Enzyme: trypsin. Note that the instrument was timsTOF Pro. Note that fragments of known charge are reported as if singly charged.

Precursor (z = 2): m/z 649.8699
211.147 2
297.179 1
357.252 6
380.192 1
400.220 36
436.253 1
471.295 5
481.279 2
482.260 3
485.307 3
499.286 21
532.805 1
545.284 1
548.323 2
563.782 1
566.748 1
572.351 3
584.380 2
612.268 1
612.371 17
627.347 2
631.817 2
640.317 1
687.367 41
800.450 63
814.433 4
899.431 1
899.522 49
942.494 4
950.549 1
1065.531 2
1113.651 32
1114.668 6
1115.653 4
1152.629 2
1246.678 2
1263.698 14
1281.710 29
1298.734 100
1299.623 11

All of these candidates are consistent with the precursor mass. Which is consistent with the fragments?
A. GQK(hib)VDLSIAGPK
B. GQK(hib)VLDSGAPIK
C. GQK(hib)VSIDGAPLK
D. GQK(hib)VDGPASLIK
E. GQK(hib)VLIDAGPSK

B

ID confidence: high
Fragment ions: 1298.734 precursor, 800.450 y8, 899.522 y9, 687.367 y7, 400.220 b3, 1113.651 y10, 499.286 b4, 612.371 b5, 357.252 y3, 471.295 a4, 942.494 b9, 814.433 b7, 572.351 y6, 485.307 y5, 482.260 b4-NH3, 548.323 y10-H2O^2+, 584.380 a5, 481.279 b4-H2O, 1152.629 b11